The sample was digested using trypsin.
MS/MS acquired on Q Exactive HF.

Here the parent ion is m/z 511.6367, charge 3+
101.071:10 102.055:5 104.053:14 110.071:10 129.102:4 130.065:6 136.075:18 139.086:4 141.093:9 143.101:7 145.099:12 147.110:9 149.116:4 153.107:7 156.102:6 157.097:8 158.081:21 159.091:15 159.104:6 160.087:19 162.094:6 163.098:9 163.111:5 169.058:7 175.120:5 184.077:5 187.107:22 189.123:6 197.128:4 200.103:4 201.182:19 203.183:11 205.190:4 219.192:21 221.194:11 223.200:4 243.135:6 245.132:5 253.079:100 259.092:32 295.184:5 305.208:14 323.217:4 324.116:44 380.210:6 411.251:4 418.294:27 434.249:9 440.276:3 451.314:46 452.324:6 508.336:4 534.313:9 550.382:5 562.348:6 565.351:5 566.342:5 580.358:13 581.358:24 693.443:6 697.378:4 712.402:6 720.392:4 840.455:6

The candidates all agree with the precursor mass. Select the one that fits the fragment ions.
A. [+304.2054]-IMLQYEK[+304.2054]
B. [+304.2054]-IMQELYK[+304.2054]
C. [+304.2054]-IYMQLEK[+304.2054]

C ([+304.2054]-IYMQLEK[+304.2054]). Match counts for b and y ions: 3 for A, 2 for B and 8 for C.

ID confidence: 98%
Ion assignments: y1 (451.314) | b1 (418.294) | b2 (581.358) | imm(Y) (136.075) | imm(M) (104.053) | y2 (580.358) | imm(Q) (101.071) | y3 (693.443) | b3 (712.402) | b4 (840.455) | y2-H2O (562.348) | imm(E) (102.055) | y4++ (411.251)